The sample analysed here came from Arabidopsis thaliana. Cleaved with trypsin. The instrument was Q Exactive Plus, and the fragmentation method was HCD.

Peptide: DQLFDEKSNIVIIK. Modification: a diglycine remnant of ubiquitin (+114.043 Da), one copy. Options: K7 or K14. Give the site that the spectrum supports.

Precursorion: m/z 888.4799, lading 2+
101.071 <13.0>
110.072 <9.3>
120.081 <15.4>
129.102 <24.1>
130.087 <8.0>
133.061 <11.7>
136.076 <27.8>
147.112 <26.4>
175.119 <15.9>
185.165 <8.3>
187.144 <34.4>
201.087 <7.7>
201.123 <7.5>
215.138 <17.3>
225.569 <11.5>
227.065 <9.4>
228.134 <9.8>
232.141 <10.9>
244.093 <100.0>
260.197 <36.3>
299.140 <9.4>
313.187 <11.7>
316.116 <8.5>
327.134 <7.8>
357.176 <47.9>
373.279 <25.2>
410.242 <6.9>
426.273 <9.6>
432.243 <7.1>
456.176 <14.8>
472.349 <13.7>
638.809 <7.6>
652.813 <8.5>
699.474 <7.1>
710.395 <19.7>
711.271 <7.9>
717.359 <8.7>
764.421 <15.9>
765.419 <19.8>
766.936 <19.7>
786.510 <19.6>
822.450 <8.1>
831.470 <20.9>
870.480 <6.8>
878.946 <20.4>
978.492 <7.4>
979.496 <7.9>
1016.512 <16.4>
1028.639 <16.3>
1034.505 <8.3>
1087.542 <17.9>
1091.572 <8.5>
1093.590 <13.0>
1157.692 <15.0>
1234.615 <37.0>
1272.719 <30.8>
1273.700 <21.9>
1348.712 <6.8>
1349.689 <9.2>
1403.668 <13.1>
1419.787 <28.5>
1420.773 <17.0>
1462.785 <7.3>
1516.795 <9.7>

The site that agrees with y1 at 147.112, y2 at 260.197 and y3 at 373.279 is K7 and not K14. It sits on K7: DQLFDEK[GG]SNIVIIK.

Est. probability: 99%
Matched peaks: 101.071 Q immonium, 120.081 F immonium, 129.102 y1-H2O, 130.087 y1-NH3, 147.112 y1, 227.065 b2-NH3, 228.134 NI internal, 244.093 b2, 260.197 y2, 357.176 b3, 373.279 y3, 472.349 y4, 652.813 b10^2+, 699.474 y6, 710.395 y11^2+, 766.936 y12^2+, 786.510 y7, 822.450 y13-NH3^2+, 1028.639 y8, 1157.692 y9, 1272.719 y10, 1403.668 b11, 1419.787 y11